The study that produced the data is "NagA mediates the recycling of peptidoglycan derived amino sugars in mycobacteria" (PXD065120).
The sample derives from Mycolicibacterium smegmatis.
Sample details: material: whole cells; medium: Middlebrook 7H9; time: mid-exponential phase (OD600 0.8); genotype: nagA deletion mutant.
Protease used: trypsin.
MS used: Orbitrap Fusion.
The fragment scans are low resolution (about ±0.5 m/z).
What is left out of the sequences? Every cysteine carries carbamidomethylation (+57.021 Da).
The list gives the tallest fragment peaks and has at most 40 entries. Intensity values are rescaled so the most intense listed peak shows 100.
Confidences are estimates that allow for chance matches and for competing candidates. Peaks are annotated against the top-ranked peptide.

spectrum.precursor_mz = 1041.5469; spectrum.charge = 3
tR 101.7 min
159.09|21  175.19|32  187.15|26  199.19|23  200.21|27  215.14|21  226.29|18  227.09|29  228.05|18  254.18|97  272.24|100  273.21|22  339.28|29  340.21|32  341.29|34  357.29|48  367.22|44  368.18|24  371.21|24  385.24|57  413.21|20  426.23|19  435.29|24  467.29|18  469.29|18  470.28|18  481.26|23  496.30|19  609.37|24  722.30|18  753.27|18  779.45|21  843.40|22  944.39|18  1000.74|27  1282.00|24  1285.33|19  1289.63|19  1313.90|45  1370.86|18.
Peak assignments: 175.19 [y1] | 254.18 [b3-H2O] | 272.24 [b3] | 357.29 [a4] | 367.22 [b4-H2O] | 385.24 [b4] | 435.29 [y3] | 779.45 [b9-H2O] | 843.40 [y7] | 944.39 [y18^2] | 1000.74 [y19^2]
Candidates:
1) IGTLLGGANVNILAAQLSQDASGDHATVM(ox)LR, probability 0.60
2) anything else, probability 0.40
Precursor neutral mass: 3121.619 Da